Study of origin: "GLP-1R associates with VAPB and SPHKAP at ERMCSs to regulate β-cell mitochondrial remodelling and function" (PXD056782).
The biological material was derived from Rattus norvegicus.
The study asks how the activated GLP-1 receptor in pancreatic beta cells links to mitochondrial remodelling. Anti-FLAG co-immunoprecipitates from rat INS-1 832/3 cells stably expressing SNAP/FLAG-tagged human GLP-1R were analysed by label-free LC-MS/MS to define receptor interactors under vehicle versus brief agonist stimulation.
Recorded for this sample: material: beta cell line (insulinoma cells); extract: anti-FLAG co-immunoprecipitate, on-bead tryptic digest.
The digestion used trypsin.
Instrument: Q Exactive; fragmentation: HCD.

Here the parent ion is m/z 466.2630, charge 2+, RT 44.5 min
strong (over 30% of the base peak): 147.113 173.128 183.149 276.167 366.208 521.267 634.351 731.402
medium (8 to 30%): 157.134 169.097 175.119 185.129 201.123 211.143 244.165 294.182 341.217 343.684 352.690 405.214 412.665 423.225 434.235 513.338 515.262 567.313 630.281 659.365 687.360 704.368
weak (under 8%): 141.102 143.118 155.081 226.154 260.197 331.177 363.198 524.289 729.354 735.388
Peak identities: 175.119 = y1 +R | 363.198 = y3 +TS | 434.235 = y4 +A | 521.267 = y5 +S | 634.351 = y6 +L | 731.402 = y7 +P | 366.208 = y7²⁺ | 201.123 = b2 +TV | 173.128 = a2 | 183.149 = int(PL-CO) | 211.143 = int(PL)
Call: TVPLSATSR, confident
Formula: C39H70N12O14
Monoisotopic mass: 930.5134 Da
Error: -2.1 ppm
Explained intensity: 54%
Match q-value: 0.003
Source protein: Sarcoplasmic/endoplasmic reticulum calcium ATPase 3 (Atp2a3, P18596)
Residues: 534-542